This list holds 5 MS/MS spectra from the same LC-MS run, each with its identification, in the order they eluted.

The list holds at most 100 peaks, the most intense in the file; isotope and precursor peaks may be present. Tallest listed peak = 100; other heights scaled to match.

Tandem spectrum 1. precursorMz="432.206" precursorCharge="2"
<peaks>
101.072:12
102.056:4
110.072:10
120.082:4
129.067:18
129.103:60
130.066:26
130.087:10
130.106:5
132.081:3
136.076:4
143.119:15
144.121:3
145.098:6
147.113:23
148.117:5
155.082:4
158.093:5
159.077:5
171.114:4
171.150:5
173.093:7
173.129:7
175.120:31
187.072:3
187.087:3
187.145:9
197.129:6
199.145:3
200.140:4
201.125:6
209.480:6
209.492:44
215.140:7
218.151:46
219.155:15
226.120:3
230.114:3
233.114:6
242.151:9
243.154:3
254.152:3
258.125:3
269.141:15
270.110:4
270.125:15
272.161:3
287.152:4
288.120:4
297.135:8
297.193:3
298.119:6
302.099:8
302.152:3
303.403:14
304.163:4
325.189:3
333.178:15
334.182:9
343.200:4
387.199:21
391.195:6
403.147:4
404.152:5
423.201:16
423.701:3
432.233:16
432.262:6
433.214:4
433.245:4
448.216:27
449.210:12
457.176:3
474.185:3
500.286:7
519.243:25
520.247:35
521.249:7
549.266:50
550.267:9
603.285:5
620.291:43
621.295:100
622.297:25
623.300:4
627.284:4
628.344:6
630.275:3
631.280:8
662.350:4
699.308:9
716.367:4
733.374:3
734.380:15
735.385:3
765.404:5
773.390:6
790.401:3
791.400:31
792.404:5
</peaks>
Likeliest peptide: QWTGSER 0.99
Identified fragments: 175.120: y1, 304.163: y2, 391.195: y3, 448.216: y4, 549.266: y5, 158.093: y1-NH3, 297.135: b2-H2O, 298.119: b2-NH3, 101.072: a1, 287.152: a2, 423.201: parent-H2O 2+, 102.056: imm. E, 423.701: parent-H2O 2+ M+1, 550.267: y5 M+1
Looks chimeric with: AGLTADDAK (2+, m/z 431.22): 129.067: b2, 147.113: y1, 218.151: y2, 242.151: b3, 333.178: y3, 343.200: b4, 519.243: y5, 620.291: y6, 733.374: y7, 790.401: y8

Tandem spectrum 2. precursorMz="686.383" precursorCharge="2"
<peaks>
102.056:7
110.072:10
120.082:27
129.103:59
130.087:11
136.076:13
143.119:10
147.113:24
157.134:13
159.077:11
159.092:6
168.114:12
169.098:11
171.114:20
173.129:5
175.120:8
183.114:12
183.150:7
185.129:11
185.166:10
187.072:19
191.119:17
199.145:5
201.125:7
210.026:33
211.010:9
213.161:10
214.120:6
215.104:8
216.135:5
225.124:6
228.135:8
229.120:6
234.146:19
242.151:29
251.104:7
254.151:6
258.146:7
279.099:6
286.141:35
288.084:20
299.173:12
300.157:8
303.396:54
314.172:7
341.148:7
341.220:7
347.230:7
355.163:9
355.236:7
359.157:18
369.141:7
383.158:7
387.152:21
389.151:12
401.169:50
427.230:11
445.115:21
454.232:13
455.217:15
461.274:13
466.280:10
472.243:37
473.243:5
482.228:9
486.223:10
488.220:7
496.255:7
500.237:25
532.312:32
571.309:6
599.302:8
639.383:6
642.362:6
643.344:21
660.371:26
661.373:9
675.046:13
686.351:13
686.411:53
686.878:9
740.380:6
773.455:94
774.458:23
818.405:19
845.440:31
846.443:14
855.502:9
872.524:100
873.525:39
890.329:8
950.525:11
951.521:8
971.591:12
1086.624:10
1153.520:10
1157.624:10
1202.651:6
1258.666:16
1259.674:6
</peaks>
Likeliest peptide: LGDDVVIQANLSK 0.99
Identified fragments: 147.113: y1, 234.146: y2, 347.230: y3, 461.274: y4, 532.312: y5, 660.371: y6, 773.455: y7, 872.524: y8, 971.591: y9, 1086.624: y10, 1258.666: y12, 171.114: b2, 286.141: b3, 401.169: b4, 500.237: b5, 599.302: b6, 129.103: y1-H2O, 130.087: y1-NH3, 216.135: y2-H2O, 642.362: y6-H2O, 643.344: y6-NH3, 855.502: y8-NH3, 383.158: b4-H2O, 482.228: b5-H2O, 143.119: a2, 258.146: a3, 472.243: a5, 571.309: a6, 288.084: internal GDD, 299.173: internal ANL, 314.172: internal DVV, 341.220: internal VIQ, 387.152: internal GDDV, 427.230: internal IQAN, 473.243: a5 M+1, 661.373: y6 M+1, 774.458: y7 M+1, 873.525: y8 M+1, 1259.674: y12 M+1

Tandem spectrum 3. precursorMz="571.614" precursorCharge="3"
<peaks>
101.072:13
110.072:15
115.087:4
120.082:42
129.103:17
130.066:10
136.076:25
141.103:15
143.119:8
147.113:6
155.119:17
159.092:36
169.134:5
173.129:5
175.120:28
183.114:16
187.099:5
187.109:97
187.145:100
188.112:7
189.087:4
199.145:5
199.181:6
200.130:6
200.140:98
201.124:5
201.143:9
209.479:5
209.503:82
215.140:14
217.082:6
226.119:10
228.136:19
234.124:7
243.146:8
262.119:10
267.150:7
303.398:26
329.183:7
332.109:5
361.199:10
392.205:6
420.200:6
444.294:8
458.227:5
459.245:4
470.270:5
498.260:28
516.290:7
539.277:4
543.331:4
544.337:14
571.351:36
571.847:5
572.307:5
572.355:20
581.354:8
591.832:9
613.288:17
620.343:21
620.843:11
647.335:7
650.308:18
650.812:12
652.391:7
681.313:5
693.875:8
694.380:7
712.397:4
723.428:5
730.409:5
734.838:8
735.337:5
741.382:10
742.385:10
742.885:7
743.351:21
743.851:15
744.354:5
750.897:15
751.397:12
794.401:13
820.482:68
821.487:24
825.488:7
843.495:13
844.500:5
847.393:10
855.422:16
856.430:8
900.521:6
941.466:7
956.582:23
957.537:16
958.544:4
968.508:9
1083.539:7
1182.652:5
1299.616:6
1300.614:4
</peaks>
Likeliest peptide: NIWSEDLNKDHWR 0.99
Identified fragments: 175.120: y1, 361.199: y2, 498.260: y3, 613.288: y4, 741.382: y5, 855.422: y6, 968.508: y7, 1083.539: y8, 1299.616: y10, 650.308: y10 2+, 743.351: y11 2+, 228.136: b2, 734.838: y11-NH3 2+, 200.140: a2, 332.109: internal SED, 110.072: imm. H, 159.092: imm. W, 201.143: a2 M+1, 650.812: y10 2+ M+1, 735.337: y11-NH3 2+ M+1, 743.851: y11 2+ M+1, 744.354: y11 2+ M+2, 856.430: y6 M+1, 1300.614: y10 M+1

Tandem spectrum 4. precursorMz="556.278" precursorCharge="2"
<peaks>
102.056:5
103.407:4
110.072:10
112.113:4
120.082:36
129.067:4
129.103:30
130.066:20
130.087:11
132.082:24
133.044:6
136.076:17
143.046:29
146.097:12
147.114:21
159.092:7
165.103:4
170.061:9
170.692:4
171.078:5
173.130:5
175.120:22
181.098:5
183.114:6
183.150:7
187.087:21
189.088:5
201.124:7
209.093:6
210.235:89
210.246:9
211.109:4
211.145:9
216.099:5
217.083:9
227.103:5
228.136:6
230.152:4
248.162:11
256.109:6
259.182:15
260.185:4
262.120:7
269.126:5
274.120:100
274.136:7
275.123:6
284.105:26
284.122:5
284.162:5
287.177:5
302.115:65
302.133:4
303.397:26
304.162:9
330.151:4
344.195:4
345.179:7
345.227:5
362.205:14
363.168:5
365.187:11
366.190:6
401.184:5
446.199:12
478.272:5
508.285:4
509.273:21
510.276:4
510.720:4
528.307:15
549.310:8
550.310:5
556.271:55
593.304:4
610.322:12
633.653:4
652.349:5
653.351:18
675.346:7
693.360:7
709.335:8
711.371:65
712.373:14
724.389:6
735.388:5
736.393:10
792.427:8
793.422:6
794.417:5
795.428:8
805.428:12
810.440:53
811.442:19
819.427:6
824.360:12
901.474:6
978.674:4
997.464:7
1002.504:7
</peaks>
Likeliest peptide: DWVTTFNTK 0.99
Identified fragments: 147.114: y1, 248.162: y2, 362.205: y3, 509.273: y4, 610.322: y5, 711.371: y6, 810.440: y7, 302.115: b2, 401.184: b3, 129.103: y1-H2O, 130.087: y1-NH3, 230.152: y2-H2O, 344.195: y3-H2O, 345.179: y3-NH3, 693.360: y6-H2O, 792.427: y7-H2O, 284.105: b2-H2O, 274.120: a2, 363.168: internal TFN, 120.082: imm. F, 159.092: imm. W, 275.123: a2 M+1, 510.276: y4 M+1, 712.373: y6 M+1, 811.442: y7 M+1
Looks chimeric with: LNM[+15.9949]WALSMK (2+, m/z 555.28): 228.136: b2, 365.187: y3, 478.272: y4, 549.310: y5, 735.388: y6

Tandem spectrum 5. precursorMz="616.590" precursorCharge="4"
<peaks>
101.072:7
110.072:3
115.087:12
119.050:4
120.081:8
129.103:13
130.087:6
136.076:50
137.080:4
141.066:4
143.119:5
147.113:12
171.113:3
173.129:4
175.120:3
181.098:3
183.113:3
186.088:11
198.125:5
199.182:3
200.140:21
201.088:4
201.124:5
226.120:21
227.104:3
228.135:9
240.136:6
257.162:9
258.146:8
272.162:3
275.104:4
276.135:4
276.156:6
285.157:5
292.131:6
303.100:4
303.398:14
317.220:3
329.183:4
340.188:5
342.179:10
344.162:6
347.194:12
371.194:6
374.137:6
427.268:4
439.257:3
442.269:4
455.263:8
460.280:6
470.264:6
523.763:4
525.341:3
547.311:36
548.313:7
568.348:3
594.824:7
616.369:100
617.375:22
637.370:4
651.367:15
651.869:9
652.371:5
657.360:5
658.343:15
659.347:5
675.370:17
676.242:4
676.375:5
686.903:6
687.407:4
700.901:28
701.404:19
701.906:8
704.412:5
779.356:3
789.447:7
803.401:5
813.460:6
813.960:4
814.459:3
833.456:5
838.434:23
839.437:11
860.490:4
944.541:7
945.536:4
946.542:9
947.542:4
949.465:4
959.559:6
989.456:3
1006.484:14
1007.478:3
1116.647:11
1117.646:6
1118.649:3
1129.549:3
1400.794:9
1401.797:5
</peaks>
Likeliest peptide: GGAVGILEKHPELVPQYQSLAEK 0.99
Identified fragments: 147.113: y1, 276.156: y2, 347.194: y3, 460.280: y4, 547.311: y5, 675.370: y6, 838.434: y7, 186.088: b3, 285.157: b4, 342.179: b5, 455.263: b6, 568.348: b7, 594.824: b12 2+, 651.367: b13 2+, 1400.794: b14, 700.901: b14 2+, 813.460: b16 2+, 129.103: y1-H2O, 130.087: y1-NH3, 258.146: y2-H2O, 329.183: y3-H2O, 442.269: y4-H2O, 657.360: y6-H2O, 658.343: y6-NH3, 949.465: y8-NH3, 523.763: y9-NH3 2+, 944.541: b10-H2O, 257.162: a4, 427.268: a6, 143.119: internal AV-CO, 171.113: internal AV, 173.129: internal SL-CO, 183.113: internal SL-H2O, 198.125: internal PQ-CO, 201.088: internal AE, 201.124: internal SL, 226.120: internal PQ, 227.104: internal PE, 228.135: internal GAV, 272.162: internal SLA, 292.131: internal QY, 340.188: internal PEL, 439.257: internal PELV, 101.072: imm. Q, 110.072: imm. H, 136.076: imm. Y, 137.080: imm. Y M+1, 548.313: y5 M+1, 651.869: b13 2+ M+1, 652.371: b13 2+ M+2, 659.347: y6-NH3 M+1, 676.375: y6 M+1, 701.404: b14 2+ M+1, 701.906: b14 2+ M+2, 813.960: b16 2+ M+1, 814.459: b16 2+ M+2, 839.437: y7 M+1, 945.536: b10-H2O M+1, 1401.797: b14 M+1

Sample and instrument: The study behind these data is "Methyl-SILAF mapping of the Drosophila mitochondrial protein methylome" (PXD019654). Source species: Drosophila melanogaster. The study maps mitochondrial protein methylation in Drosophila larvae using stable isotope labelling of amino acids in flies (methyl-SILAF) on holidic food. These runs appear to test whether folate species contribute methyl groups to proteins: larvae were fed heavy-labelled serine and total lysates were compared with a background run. The protease used was trypsin. Tandem mass spectra were obtained by HCD.